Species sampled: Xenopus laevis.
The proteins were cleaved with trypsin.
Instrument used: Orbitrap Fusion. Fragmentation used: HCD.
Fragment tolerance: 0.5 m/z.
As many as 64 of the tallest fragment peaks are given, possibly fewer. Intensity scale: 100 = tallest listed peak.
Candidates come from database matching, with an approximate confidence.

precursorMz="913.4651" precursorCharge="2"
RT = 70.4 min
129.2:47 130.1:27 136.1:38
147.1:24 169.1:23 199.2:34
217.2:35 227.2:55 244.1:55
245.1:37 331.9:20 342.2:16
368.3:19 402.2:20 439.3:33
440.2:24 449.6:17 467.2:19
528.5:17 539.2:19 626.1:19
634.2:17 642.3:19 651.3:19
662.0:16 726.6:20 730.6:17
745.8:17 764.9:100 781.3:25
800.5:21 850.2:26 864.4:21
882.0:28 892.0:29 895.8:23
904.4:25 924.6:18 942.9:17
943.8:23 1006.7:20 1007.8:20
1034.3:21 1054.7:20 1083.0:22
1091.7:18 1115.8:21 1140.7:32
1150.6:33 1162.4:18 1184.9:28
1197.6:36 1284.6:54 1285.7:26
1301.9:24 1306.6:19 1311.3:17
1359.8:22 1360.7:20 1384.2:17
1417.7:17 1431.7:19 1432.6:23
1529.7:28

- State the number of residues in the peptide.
  It has 17 residues.

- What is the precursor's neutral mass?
  1824.916 Da = 2 × (m/z − 1.00728).

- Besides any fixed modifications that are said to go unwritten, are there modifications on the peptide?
  No, nothing to report.

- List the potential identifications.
  LLAPFSGSEGSELVYEK
ID confidence: almost certain
Not ruled out: none close

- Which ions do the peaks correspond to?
  129.2 -> y1-18; 136.1 -> imm Y; 147.1 -> y1; 199.2 -> a2; 227.2 -> b2; 439.3 -> y3; 651.3 -> y5; 764.9 -> y14^2+; 800.5 -> y15^2+; 904.4 -> p-18^2+; 924.6 -> y8; 1140.7 -> y10; 1197.6 -> y11; 1284.6 -> y12; 1285.7 -> y12 iso1; 1431.7 -> y13

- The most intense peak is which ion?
  What appears at m/z 764.9 is y14^2+, namely the last 14 residues (PFSGSEGSELVYEK), charge 2+.

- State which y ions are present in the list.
  y1, y3, y5, y8, y10, y11, y12, y13, y14 and y15.

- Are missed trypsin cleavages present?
  None present.

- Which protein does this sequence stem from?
  Poly(ADP-ribose) polymerase family member 9 L homeolog isoform X1 (parp9.L, A0A1L8EV64), residues 59 to 75.